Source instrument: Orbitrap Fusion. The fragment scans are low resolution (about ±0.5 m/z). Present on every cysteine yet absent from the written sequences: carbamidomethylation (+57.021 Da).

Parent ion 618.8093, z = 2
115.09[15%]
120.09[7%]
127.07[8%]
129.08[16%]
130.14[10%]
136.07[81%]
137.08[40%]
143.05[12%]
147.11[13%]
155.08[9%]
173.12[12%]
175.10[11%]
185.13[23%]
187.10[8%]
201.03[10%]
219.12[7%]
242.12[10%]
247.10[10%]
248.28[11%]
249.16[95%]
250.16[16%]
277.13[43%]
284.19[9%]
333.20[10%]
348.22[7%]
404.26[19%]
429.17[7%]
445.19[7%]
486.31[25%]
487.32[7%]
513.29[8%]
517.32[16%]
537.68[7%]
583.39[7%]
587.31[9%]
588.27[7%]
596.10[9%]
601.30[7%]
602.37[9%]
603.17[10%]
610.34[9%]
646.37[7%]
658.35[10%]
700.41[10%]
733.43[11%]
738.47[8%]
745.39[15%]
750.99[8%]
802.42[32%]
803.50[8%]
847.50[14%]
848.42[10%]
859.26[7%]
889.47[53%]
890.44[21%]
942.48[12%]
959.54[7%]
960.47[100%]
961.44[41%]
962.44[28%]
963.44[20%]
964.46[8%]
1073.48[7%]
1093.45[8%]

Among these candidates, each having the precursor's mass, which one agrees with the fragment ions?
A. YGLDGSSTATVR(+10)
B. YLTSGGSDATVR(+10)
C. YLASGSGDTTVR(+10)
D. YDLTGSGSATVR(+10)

C, sequence YLASGSGDTTVR(+10). Matched b and y ions stand at 4 for A, 8 for B, 15 for C and 4 for D.

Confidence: 99%
Peak identities: {"185.13": "y1+", "249.16": "a2+", "277.13": "b2+", "284.19": "y2+", "348.22": "b3+", "445.19": "y9++", "486.31": "y4+", "487.32": "y4+ isotope", "583.39": "y5-H2O+", "601.30": "y5+", "658.35": "y6+", "733.43": "b8-H2O+", "745.39": "y7+", "802.42": "y8+", "803.50": "y8+ isotope", "889.47": "y9+", "890.44": "y9+ isotope", "942.48": "y10-H2O+", "960.47": "y10+", "961.44": "y10+ isotope", "1073.48": "y11+"}